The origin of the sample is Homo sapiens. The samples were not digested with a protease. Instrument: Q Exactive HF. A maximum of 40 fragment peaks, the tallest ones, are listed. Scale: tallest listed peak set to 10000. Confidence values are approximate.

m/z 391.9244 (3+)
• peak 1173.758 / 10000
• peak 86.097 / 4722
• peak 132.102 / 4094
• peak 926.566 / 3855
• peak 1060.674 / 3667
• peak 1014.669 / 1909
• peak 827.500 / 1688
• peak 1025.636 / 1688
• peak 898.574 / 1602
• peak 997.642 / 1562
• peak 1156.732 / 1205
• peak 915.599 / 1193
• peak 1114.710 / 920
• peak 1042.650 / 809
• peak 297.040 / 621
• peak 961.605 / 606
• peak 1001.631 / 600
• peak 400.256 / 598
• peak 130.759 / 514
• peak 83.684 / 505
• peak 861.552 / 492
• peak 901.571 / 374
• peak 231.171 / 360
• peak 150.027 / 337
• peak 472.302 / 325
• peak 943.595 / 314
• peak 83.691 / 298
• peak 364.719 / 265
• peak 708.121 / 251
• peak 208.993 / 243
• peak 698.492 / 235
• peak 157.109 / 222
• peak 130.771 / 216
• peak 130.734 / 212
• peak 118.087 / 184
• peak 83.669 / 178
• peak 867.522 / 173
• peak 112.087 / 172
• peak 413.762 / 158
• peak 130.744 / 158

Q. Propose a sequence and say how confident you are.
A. RRYLRVVVL
Probability: 99%
Could also be: none

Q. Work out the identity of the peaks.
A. {"immonium L/I": 86.097, "immonium R-NH3": 112.087, "y1": 132.102, "b2²⁺": 157.109, "y2": 231.171, "b5-NH3²⁺": 364.719, "b6-H2O²⁺": 413.762, "b7²⁺": 472.302, "y6": 698.492, "b6-NH3": 827.500, "y7": 861.552, "a7": 915.599, "b7-NH3": 926.566, "b7": 943.595, "a8": 1014.669, "b8-NH3": 1025.636, "b8": 1042.650, "precursor": 1173.758}

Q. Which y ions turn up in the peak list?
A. y1, y2, y6 and y7.

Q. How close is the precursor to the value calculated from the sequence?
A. The theoretical m/z is 391.9241, which gives an error of +0.7 ppm.

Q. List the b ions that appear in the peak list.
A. b2, b7 and b8.

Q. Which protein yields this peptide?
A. Glucoside xylosyltransferase 1 (GXYLT1, Q4G148), residues 2 to 10.